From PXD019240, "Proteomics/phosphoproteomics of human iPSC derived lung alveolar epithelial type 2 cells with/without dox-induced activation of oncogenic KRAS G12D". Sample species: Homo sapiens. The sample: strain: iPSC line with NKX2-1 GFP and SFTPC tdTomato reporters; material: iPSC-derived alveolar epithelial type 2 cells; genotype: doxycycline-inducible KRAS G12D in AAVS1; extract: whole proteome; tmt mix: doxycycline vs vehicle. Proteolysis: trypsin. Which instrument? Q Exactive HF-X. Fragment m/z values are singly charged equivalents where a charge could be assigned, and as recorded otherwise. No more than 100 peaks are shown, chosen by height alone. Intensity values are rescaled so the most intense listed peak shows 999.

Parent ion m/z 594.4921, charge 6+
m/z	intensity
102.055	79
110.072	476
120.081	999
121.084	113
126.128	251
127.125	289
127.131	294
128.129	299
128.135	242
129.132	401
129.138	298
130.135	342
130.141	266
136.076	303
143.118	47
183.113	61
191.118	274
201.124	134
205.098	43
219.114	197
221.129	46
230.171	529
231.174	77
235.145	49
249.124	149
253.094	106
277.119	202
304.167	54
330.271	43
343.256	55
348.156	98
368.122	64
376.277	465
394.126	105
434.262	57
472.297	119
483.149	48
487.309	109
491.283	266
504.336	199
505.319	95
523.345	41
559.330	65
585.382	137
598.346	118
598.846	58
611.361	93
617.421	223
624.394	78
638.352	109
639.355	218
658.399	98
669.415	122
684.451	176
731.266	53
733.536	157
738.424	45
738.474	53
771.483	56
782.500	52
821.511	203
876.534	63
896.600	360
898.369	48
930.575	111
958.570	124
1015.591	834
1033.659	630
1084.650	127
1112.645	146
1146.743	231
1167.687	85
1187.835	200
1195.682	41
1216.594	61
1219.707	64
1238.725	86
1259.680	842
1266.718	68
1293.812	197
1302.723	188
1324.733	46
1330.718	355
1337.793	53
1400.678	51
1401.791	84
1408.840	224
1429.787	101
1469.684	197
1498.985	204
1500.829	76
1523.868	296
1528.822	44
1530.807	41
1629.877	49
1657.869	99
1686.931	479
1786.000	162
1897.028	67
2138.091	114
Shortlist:
1) (tmt)-LELVHHGPM(ox)AVAFEVYDDFLHYK(tmt)K(tmt) 0.99
Modified residues: a TMT 6/10/11-plex tag on the N-terminus, oxidation on M9, a TMT 6/10/11-plex tag on K23 and a TMT 6/10/11-plex tag on K24
Elemental formula: C159[13C]12H256N35[15N]3O42S
Theoretical neutral mass: 3560.9099 Da
Share of listed intensity explained: 75%
Source protein: Dipeptidyl peptidase 1 (CTSC, P53634)
Position in protein: 362-385
Species: Homo sapiens
Observed mass: 3560.909 Da
Order not shown by the fragments: F13-E14
Peak assignments:
102.055: imm. E
110.072: imm. H
120.081: imm. F
121.084: imm. F 13C
126.128: reporter
127.125: reporter
127.131: reporter
128.129: reporter
128.135: reporter
129.132: reporter
129.138: reporter
130.135: reporter
130.141: reporter
136.076: imm. Y
191.118: int(AF-CO)
219.114: int(AF)
230.171: cleaved tag
231.174: cleaved tag 13C
249.124: int(FE-CO)
277.119: int(FE)
343.256: b1
348.156: int(AFE)
376.277: y1
394.126: int(YDD)
472.297: b2
585.382: b3
684.451: b4
733.536: y2
821.511: b5
896.600: y3
930.575: a6
958.570: b6
1015.591: b7
1033.659: y4
1084.650: a8
1112.645: b8
1146.743: y5
1195.682: b9-CH4SO
1259.680: b9
1266.718: b10-CH4SO
1293.812: y6
1302.723: a10
1330.718: b10
1401.791: a11
1408.840: y7
1429.787: b11
1500.829: b12
1523.868: y8
1629.877: b13-H2O
1686.931: y9
1786.000: y10
1897.028: y11-H2O